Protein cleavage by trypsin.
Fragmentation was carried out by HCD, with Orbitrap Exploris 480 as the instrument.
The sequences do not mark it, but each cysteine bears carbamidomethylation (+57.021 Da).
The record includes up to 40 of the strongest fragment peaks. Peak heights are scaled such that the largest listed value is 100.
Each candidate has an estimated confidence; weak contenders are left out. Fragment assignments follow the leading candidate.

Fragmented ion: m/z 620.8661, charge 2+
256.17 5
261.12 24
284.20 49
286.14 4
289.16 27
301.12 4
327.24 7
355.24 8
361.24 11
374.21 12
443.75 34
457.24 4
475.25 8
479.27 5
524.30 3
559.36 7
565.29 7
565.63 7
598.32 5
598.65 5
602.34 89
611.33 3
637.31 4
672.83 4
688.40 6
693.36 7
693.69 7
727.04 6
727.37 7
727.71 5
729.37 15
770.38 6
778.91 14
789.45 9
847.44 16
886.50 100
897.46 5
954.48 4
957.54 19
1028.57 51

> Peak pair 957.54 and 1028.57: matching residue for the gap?
Observed difference: 71.03. Matching residue: alanine (A). Residue mass: 71.04.

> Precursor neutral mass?
1239.718 Da [(m/z − 1.00728) × 2].

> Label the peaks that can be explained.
[(886.50, "y8"), (1028.57, "y10"), (284.20, "b3"), (443.75, "y8^2"), (957.54, "y9"), (789.45, "y7"), (355.24, "b4"), (559.36, "y5"), (327.24, "a4"), (688.40, "y6"), (479.27, "y9^2"), (256.17, "internal LAA")]

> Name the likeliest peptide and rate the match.
VLAAPTEALTVR 0.99

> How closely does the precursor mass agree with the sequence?
Against the calculated m/z of 620.8666, the error is -0.8 ppm.

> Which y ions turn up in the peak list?
y5, y6, y7, y8, y9 and y10.

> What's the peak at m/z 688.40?
m/z 688.40 represents y6, namely the last 6 residues (EALTVR), charge 1+.